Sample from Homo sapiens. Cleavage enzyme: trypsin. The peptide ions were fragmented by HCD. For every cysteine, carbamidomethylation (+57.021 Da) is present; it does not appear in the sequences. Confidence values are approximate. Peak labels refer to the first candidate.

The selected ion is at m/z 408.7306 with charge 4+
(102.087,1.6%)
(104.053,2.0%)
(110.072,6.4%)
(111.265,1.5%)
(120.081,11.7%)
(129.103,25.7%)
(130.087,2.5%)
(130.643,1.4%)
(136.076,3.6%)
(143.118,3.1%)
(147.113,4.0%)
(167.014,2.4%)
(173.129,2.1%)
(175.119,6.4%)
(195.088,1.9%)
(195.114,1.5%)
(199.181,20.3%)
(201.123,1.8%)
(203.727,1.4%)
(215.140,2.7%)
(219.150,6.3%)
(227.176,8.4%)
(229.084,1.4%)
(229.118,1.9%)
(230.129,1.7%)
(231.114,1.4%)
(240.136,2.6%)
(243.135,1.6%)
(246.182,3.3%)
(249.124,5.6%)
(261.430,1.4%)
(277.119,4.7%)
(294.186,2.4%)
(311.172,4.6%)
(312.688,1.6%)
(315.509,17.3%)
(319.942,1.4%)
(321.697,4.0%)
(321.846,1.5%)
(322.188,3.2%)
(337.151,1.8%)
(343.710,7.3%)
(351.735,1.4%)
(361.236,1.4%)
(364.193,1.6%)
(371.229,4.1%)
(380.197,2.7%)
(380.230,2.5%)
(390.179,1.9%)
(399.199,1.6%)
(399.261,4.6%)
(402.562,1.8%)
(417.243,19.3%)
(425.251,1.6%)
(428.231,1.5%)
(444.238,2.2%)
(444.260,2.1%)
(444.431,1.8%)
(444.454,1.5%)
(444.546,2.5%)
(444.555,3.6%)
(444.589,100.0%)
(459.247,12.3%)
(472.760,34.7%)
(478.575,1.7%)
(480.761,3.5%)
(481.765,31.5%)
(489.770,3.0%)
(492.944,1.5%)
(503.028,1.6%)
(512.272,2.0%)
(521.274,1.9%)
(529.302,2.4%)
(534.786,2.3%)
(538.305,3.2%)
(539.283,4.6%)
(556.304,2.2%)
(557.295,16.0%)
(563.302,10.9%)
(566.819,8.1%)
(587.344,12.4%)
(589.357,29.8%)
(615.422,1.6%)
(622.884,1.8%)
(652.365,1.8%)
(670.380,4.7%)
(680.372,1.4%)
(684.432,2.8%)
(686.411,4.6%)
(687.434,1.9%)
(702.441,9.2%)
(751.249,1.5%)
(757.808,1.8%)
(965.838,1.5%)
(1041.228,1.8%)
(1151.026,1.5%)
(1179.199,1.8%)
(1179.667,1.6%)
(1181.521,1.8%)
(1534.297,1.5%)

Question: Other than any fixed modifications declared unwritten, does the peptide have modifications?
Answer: No, there is none to report.

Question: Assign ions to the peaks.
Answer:
immonium H: 110.072
immonium F: 120.081
y1: 175.119
y3^2: 230.129
y2: 322.188
y5^2: 343.710
b3: 371.229
y6^2: 417.243
y3: 459.247
y7-18^2: 472.760
y7^2: 481.765
y8-18^2: 529.302
y8^2: 538.305
b5-18: 539.283
b5: 557.295
y9^2: 566.819
y4: 587.344
b6-18: 652.365
b6: 670.380
y5: 686.411

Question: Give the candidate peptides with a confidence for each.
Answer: KIEEGIEFVKHFR
How sure: very strong, 99%

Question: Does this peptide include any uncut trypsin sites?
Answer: Missed cleavage count: 2; located after K1 and K10.

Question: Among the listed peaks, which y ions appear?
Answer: y1, y2, y3, y4, y5, y6, y7, y8 and y9.

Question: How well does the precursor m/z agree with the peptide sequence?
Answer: Compared with the calculated m/z (408.7281), the error amounts to +6.2 ppm.

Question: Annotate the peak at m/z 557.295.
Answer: m/z 557.295 = b5; the first 5 residues (KIEEG), charge 1+.